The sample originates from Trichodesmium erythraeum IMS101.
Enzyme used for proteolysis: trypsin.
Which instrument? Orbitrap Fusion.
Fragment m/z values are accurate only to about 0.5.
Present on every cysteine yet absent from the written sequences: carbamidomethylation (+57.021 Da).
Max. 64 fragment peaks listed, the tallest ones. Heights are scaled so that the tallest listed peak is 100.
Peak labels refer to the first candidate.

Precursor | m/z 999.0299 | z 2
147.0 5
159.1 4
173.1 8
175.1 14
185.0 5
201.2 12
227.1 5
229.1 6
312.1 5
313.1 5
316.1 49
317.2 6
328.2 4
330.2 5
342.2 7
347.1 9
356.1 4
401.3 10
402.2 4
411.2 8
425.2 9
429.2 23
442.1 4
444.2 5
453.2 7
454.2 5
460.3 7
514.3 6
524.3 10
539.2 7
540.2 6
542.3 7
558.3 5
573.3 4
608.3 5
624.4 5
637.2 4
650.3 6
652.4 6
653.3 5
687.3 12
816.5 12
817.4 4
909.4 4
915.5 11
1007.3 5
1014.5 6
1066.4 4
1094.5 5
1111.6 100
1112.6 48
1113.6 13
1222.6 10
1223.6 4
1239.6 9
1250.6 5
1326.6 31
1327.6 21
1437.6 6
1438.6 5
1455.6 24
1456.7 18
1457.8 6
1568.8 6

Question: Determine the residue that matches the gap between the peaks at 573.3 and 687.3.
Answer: The spacing of 114.0 matches asparagine (N), whose residue mass is 114.0.

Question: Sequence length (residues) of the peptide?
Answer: It has 18 residues.

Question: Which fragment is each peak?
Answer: {"175.1": "y1 +R", "347.1": "y3 +GD", "460.3": "y4 +I", "573.3": "y5 +L", "687.3": "y6 +N", "816.5": "y7 +E", "915.5": "y8 +V", "1014.5": "y9 +V", "1111.6": "y10 +P", "1239.6": "y11 +Q", "1326.6": "y12 +S", "1455.6": "y13 +E", "1568.8": "y14 +I", "201.2": "b2 +TV", "316.1": "b3 +D", "429.2": "b4 +L", "542.3": "b5 +I", "330.2": "y3-NH3", "442.1": "y4-H2O", "1094.5": "y10-NH3", "1222.6": "y11-NH3", "1437.6": "y13-H2O", "411.2": "b4-H2O", "524.3": "b5-H2O", "173.1": "a2", "401.3": "a4", "514.3": "a5", "817.4": "y7 isotope", "1112.6": "y10 isotope", "1223.6": "y11-NH3 isotope", "1327.6": "y12 isotope", "1456.7": "y13 isotope"}

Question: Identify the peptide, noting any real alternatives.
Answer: {"TVDLIESQPVVENLIGDR": 0.99}

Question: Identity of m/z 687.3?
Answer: m/z 687.3 corresponds to y6, i.e. the last 6 residues (NLIGDR), charge 1+.

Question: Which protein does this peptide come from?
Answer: Ribosome hibernation promoting factor (hpf, Q10ZL6), residues 107 to 124.

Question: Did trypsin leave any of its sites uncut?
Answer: No missed cleavages.